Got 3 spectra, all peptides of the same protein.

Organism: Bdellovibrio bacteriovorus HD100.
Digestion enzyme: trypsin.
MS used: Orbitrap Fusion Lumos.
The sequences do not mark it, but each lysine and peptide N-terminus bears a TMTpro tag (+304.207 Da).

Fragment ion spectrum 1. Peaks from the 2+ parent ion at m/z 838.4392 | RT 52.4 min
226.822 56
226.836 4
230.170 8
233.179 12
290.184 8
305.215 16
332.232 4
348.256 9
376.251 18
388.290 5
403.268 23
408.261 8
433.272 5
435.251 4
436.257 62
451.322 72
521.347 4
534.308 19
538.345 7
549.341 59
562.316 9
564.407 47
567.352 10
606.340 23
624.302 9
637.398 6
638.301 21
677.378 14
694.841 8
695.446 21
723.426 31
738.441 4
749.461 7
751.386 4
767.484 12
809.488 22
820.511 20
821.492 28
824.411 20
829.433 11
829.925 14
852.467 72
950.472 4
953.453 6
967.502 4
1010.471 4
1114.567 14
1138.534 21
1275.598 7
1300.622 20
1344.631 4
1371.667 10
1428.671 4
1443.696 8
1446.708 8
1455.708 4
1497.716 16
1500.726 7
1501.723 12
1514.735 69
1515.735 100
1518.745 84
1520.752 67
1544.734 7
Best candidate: AGEFDEGQHILR
Assignment confidence: 0.99
Fragment annotation:
305.215  cleaved tag
348.256  a1
376.251  b1
433.272  b2
538.345  y4
562.316  b3
638.301  b9++
694.841  b10++
723.426  y6
751.386  b11++
824.411  b5
829.433  prec-H2O++
829.925  prec-NH3++
852.467  y7
950.472  y8-NH3
953.453  b6
967.502  y8
1010.471  b7
1114.567  y9
1138.534  b8
1275.598  b9
1300.622  y11

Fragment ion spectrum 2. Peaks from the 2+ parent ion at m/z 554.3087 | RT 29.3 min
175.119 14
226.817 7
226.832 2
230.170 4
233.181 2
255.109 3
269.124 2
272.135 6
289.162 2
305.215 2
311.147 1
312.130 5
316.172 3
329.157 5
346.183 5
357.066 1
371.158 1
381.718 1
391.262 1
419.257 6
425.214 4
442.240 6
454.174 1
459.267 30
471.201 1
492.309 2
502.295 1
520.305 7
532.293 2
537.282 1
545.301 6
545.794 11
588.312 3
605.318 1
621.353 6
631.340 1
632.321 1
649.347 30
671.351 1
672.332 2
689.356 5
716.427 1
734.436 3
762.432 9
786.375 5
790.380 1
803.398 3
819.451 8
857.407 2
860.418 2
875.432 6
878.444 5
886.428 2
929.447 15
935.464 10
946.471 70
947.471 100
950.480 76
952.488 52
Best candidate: NTELGNR
Assignment confidence: 0.99
Fragment annotation:
175.119  y1
272.135  y2-NH3
289.162  y2
305.215  cleaved tag
329.157  y3-NH3
346.183  y3
391.262  a1
419.257  b1
442.240  y4-NH3
459.267  y4
492.309  a2
502.295  b2-H2O
520.305  b2
545.301  prec-H2O++
545.794  prec-NH3++
588.312  y5
621.353  a3
631.340  b3-H2O
632.321  b3-NH3
649.347  b3
671.351  y6-H2O
672.332  y6-NH3
689.356  y6
734.436  a4
762.432  b4
819.451  b5

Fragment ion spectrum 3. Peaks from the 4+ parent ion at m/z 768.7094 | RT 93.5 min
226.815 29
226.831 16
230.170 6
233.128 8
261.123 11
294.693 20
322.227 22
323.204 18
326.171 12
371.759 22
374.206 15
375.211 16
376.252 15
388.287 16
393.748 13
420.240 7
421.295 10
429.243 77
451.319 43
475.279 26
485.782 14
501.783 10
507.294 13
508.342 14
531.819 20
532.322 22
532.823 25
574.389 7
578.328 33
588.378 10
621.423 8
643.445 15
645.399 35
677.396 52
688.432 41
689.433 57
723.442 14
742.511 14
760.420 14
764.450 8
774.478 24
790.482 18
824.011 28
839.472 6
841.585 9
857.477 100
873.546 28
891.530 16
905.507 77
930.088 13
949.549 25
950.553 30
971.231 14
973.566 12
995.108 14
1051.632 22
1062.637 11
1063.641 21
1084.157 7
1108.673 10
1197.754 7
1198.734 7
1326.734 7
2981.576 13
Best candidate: AMAVLDPIKVVIENLPDGHK
Assignment confidence: 0.99
Fragment annotation:
294.693  y2++
323.204  y3++
326.171  int(LDP)
376.252  b1
420.240  y5-H2O++
429.243  y5++
451.319  y1
485.782  y6++
507.294  b2
578.328  b3
588.378  y2
643.445  int(PIK)
645.399  y3
677.396  b4
742.511  int(PIKV)
760.420  y4
764.450  prec-NH3++++
774.478  b9++
790.482  b5
824.011  b10++
839.472  y5-H2O
841.585  int(PIKVV)
857.477  y5
873.546  b11++
905.507  b6
930.088  b12++
1051.632  b14++
1084.157  y14++
1326.734  y9

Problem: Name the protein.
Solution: Glutamine--tRNA ligase (glnS, Q6MN89).

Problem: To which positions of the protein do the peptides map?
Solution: AGEFDEGQHILR (172-183), AMAVLDPIKVVIENLPDGHK (352-371), NTELGNR (382-388).

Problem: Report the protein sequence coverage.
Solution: 7%, that is 39 of 564 residues.